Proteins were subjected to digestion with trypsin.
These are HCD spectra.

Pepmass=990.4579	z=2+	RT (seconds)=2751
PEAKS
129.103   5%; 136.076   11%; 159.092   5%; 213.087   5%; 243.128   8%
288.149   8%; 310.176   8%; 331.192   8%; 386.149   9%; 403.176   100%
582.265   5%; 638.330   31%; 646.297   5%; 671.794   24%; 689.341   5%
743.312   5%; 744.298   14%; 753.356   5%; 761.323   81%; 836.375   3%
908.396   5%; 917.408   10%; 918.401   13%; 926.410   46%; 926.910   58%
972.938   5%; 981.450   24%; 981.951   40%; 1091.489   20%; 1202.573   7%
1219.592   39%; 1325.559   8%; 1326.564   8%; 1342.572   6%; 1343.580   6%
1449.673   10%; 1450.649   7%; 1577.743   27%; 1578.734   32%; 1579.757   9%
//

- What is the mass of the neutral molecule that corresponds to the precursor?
  Applying (m/z − 1.00728) × 2 yields 1978.901 Da.

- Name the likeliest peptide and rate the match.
  RMDGSVDFYRDWAAYK (99%)

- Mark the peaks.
  b3+: 403.18
b7+: 761.32
p-NH3++: 981.95
y9+: 1219.59
y13+ M+1: 1578.73
y5+: 638.33
y13+: 1577.74
p-H2O++: 981.45
b11++: 671.79
b7-NH3+: 744.30
Imm-Y: 136.08
b15++: 917.41
b3-NH3+: 386.15
b11-NH3+ M+1: 1326.56
b11-NH3+: 1325.56
b2+: 288.15
y2+: 310.18
y9-NH3+: 1202.57
b11+ M+1: 1343.58
b11+: 1342.57
y6+: 753.36
internal DFYR: 582.27
b6+: 646.30
b8+: 908.40
y1-H2O+: 129.10
Imm-W: 159.09
b7-H2O+: 743.31

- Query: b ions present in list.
  b2, b3, b6, b7, b8, b11 and b15.

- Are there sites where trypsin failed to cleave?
  Total missed: 2 (after R1 and R10).

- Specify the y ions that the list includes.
  y2, y5, y6, y9 and y13.

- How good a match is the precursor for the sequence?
  Taking 990.4571 as the calculated m/z, the error equals +0.8 ppm.